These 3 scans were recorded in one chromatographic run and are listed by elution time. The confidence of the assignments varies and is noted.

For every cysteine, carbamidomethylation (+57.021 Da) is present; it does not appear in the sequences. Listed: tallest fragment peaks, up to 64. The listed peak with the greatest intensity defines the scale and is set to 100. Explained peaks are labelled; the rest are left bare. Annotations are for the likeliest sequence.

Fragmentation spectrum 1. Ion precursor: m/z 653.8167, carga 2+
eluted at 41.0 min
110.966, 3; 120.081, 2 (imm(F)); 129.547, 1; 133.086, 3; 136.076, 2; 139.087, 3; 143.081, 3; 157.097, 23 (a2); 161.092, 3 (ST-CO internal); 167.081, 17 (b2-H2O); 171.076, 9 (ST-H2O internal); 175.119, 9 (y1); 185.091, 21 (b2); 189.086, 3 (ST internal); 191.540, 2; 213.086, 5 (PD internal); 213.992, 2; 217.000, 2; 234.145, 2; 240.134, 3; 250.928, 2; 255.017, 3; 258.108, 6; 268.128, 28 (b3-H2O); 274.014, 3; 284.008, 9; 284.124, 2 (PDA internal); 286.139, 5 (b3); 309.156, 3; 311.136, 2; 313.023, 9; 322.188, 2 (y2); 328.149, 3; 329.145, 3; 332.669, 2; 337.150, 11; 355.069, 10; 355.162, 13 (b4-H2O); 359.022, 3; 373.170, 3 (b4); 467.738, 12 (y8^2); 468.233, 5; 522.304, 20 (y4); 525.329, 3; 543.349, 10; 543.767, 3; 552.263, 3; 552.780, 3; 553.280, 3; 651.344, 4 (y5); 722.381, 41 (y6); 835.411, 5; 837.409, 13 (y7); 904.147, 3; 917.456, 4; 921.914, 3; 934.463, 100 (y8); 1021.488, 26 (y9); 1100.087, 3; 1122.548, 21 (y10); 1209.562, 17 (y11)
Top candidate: PSTSPDAESLFR, probability 99%
Molecular formula: C56H87N15O21
Protein's organism: Homo sapiens

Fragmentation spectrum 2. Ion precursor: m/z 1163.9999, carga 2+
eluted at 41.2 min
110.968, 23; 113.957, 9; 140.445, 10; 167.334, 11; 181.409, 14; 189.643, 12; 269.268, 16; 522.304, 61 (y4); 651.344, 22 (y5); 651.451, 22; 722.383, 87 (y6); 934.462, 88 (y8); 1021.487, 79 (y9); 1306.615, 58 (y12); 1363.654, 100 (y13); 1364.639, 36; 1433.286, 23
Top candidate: EGSSSQEEEGPSTSPDAESLFR via the M+1 peak, probability 90%
Molecular formula: C94H144N26O43
Protein's organism: Homo sapiens

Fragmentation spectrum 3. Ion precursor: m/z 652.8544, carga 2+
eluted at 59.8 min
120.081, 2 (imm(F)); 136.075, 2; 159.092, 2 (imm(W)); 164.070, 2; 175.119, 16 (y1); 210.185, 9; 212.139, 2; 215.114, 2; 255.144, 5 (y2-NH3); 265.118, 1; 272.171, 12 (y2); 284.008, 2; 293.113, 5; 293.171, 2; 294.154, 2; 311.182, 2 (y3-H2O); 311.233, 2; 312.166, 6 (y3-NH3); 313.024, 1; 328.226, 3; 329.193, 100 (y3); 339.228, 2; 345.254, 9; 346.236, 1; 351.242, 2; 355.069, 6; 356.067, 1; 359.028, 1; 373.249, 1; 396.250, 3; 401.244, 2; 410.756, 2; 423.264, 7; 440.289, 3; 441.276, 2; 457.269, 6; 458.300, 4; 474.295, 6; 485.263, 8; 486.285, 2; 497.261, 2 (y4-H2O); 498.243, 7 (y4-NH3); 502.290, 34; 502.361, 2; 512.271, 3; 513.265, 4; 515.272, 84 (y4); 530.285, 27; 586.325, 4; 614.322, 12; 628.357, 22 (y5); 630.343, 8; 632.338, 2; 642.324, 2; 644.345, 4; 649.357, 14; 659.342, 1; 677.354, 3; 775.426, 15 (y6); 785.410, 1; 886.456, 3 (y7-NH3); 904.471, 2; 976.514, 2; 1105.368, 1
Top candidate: PRFQFLWGPR via the M+1 peak, probability 75%; PRFQ[Deamidated]FLWGPR, probability 10%
Deamidation and a 13C precursor both add about 1 Da.
Protein's organism: Homo sapiens

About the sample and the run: Sample organism: Homo sapiens. Ion dissociation was performed by HCD.